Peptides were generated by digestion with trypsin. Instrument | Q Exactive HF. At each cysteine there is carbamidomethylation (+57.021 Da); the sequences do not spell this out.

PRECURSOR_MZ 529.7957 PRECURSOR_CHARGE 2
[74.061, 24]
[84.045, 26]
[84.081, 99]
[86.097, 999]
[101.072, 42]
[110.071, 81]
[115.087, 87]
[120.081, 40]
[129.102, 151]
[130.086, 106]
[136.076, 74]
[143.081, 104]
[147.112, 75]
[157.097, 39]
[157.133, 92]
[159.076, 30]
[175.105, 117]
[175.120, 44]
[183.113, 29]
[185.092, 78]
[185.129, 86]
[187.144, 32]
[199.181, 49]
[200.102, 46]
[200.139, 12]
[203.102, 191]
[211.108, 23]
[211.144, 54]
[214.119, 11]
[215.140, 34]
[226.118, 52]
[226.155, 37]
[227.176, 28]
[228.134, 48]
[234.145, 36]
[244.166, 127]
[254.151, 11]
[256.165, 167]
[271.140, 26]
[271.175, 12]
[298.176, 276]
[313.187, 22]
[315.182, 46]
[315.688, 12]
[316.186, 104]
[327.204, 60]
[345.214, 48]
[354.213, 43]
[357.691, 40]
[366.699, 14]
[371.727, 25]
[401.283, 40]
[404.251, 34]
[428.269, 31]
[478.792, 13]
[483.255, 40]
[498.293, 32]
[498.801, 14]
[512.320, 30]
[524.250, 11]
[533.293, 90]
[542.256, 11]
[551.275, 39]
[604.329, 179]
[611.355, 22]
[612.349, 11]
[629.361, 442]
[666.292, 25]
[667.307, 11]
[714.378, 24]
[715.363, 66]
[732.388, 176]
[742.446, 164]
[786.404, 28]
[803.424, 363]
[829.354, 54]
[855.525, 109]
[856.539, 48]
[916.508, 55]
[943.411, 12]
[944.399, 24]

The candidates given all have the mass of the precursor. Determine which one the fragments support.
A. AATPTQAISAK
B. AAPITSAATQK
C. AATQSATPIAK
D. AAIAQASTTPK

D
Matched ions (b and y): 3 for A, 3 for B, 3 for C and 13 for D.

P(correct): 0.99
Annotated peaks: {"Imm-L/I": 86.097, "y8": 803.424, "internal TT": 203.102, "y6": 604.329, "y7": 732.388, "b3": 256.165, "y1-H2O": 129.102, "y2": 244.166, "y1-NH3": 130.086, "b2": 143.081, "Imm-K-NH3": 84.081, "internal AI-CO": 157.133, "y5": 533.293, "a2": 115.087, "internal AI": 185.129, "internal TT-H2O": 185.092, "y1": 147.112, "y7-NH3": 715.363, "b4": 327.204, "y9": 916.508, "y3": 345.214, "internal AQ": 200.102, "Imm-Q": 101.072, "y7-H2O++": 357.691, "y2-H2O": 226.155, "internal AS": 159.076, "y8-NH3": 786.404, "internal AQA": 271.140, "Imm-Q-NH3": 84.045, "b8": 714.378, "Imm-T": 74.061, "internal IAQ": 313.187, "y7++": 366.699}